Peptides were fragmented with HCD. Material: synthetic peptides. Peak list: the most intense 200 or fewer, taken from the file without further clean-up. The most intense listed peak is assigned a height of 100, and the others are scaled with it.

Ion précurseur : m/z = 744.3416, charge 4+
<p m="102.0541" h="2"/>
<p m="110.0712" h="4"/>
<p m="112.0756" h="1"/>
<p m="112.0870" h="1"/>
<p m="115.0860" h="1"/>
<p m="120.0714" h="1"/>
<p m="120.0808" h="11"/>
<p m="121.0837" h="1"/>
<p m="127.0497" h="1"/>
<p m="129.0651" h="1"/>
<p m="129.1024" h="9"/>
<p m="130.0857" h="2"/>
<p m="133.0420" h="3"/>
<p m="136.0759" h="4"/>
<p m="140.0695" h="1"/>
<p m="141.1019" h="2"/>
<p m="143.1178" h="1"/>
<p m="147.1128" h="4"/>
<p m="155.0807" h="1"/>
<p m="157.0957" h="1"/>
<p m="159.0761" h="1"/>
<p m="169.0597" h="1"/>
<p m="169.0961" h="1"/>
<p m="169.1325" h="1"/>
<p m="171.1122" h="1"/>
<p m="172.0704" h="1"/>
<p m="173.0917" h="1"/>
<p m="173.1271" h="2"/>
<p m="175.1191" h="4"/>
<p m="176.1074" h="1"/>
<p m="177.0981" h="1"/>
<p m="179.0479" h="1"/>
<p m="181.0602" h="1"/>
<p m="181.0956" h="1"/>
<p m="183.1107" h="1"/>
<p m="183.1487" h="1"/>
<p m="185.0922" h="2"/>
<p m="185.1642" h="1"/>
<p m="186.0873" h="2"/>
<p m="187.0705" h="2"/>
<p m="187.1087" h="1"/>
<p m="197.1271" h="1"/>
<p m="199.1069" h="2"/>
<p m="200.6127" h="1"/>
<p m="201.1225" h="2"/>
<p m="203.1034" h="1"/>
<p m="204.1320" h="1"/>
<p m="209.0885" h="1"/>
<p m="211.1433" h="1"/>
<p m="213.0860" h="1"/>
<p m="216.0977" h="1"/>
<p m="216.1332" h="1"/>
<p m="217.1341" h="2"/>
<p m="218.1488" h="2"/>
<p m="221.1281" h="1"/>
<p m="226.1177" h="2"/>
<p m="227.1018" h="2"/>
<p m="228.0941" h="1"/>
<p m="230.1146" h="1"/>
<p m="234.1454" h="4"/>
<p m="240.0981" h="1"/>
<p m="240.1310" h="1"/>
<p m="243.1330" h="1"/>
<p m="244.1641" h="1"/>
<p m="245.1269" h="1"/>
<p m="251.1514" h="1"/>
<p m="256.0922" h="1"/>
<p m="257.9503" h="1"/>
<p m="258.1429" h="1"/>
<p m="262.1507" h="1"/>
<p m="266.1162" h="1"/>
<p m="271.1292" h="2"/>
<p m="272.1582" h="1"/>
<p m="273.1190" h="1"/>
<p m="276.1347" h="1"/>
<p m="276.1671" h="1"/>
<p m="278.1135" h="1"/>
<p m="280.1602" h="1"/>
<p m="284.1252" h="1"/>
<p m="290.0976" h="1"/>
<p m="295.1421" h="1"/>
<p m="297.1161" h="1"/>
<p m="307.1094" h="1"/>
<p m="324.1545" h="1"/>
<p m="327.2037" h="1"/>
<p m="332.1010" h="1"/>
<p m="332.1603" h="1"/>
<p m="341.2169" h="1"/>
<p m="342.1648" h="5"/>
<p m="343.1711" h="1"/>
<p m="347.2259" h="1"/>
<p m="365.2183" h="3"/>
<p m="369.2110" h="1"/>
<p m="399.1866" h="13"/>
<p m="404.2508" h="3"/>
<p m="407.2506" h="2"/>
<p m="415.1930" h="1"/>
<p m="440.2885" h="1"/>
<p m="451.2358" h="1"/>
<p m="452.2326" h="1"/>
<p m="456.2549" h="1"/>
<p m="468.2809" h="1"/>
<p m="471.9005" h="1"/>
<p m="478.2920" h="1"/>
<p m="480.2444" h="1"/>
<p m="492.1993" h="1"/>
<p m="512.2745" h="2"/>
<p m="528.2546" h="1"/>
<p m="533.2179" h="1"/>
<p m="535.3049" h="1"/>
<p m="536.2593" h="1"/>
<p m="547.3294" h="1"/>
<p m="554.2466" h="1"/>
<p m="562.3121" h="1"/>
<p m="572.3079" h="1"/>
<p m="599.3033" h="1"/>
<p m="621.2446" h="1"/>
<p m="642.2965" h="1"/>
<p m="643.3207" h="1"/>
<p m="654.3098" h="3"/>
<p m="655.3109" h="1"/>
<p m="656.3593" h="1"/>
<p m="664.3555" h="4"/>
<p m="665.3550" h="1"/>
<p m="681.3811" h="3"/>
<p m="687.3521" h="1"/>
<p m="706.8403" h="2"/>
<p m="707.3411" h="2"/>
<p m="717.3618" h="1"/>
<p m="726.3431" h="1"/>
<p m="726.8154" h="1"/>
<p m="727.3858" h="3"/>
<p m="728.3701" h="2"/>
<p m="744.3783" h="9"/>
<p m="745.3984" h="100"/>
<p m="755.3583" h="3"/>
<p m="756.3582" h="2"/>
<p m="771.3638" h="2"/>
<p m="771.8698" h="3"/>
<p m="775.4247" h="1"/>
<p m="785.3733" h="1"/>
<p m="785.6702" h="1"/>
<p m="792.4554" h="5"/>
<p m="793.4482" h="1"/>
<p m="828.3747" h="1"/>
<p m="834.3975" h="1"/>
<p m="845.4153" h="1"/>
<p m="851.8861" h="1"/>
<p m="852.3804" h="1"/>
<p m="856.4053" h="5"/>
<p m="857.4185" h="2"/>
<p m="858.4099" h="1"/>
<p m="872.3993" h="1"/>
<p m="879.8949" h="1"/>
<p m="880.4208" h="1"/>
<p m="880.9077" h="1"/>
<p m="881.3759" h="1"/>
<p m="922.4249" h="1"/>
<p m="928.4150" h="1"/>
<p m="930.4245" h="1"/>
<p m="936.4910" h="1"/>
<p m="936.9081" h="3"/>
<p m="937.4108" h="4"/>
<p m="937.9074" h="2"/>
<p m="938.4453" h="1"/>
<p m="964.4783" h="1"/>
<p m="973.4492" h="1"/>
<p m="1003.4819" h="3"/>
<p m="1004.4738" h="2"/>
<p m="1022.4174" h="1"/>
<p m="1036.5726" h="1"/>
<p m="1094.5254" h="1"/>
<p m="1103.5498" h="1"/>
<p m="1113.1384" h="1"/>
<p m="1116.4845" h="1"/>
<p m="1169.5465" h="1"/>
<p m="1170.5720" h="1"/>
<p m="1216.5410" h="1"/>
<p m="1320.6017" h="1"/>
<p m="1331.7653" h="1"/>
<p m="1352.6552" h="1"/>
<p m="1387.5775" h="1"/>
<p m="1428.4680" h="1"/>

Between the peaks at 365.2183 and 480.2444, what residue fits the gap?
The spacing comes out at 115.0261. That corresponds to aspartate (D), residue mass 115.0269.

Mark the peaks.
y1+ +K: 147.11
y2+ +A: 218.15
y3+ +F: 365.22
y3++: 183.11
y4+ +D: 480.24
y6+ +SS: 654.31
y7+ +T: 755.36
y8+ +T: 856.41
y9+ +F: 1003.48
b3+ +RIH: 407.25
b3++: 204.13
b4+ +A: 478.29
b5+ +G: 535.30
b6+ +E: 664.36
b7+ +K: 792.46
b9+ +PF: 1036.57
b10++ +S: 562.31
b12++ +C[Carbamidomethyl]E: 706.84
b13++ +E: 771.36
b15++ +C[Carbamidomethyl]G: 879.89
b16++ +N: 936.91
y1-H2O+: 129.10
y1-NH3+: 130.09
y2-NH3+: 201.12
b7-NH3+: 775.42
int. SSD: 290.10
int. C[Carbamidomethyl]GN: 332.10
int. PFS: 332.16
imm. E: 102.05
imm. H: 110.07
imm. R-NH3: 112.09
imm. F: 120.08
imm. C(cam): 133.04
imm. F 13C: 121.08
y6+ 13C: 655.31
b6+ 13C: 665.36
b12++ 13C: 707.34
y7+ 13C: 756.36
b13++ 13C: 771.87
b16++ 13C: 937.41
b16++ 13C2: 937.91

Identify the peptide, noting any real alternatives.
1. RIHAGEKPFSC[Carbamidomethyl]EEC[Carbamidomethyl]GNVFTTSSDFAK, secure